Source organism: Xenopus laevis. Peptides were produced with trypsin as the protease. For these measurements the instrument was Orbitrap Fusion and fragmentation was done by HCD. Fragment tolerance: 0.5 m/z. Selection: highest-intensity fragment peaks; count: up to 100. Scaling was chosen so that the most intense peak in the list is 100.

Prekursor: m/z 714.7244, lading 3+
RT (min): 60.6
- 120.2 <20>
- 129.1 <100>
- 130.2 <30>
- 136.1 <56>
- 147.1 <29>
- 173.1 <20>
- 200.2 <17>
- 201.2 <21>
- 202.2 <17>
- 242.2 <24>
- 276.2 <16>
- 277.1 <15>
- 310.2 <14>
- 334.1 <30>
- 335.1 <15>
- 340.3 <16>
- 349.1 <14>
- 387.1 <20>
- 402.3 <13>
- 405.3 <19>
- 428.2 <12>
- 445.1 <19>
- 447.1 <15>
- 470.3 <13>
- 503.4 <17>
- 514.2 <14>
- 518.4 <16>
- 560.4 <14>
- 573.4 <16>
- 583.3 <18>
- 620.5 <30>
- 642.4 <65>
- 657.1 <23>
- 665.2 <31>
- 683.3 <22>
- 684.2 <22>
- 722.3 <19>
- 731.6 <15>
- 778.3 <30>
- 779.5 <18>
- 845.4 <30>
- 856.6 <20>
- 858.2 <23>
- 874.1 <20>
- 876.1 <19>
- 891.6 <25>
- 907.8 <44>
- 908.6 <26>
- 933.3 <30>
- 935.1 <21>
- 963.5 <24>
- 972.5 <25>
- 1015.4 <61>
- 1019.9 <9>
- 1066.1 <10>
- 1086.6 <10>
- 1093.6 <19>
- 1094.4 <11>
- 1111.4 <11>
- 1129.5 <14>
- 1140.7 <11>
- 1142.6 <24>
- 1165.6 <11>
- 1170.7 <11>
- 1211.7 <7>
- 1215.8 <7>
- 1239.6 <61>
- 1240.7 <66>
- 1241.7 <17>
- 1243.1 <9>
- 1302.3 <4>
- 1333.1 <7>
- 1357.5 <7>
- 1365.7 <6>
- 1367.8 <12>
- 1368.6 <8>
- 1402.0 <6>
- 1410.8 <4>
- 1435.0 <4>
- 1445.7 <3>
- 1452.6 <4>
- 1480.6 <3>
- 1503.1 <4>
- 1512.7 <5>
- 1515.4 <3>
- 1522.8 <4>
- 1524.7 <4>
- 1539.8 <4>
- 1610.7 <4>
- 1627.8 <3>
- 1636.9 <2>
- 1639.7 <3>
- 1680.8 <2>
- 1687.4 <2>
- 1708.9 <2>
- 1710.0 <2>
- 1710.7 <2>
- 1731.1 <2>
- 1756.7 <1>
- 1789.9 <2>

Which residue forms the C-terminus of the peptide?
K (lysine).

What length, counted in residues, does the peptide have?
Its length is 19 residues.

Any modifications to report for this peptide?
None to report.

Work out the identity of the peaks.
147.1 y1
276.2 y2
405.3 y3
518.4 y4
665.2 y5
778.3 y6
891.6 y7
1142.6 y10
1239.6 y11
620.5 y11++
1367.8 y12
1480.6 y13
1627.8 y14
907.8 y16++
1015.4 y18++
201.2 b2
683.3 b13++
129.1 y1-H2O
387.1 y3-H2O
173.1 a2
120.2 Imm-F
779.5 y6 iso1

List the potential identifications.
ISQGEFLKPGGHILFLEEK (99%)

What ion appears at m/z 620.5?
Ion: y11++. m/z: 620.5. Corresponds to the last 11 residues (PGGHILFLEEK), charge 2+.

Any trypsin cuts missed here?
Missed cleavages: none.

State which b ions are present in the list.
b2 and b13.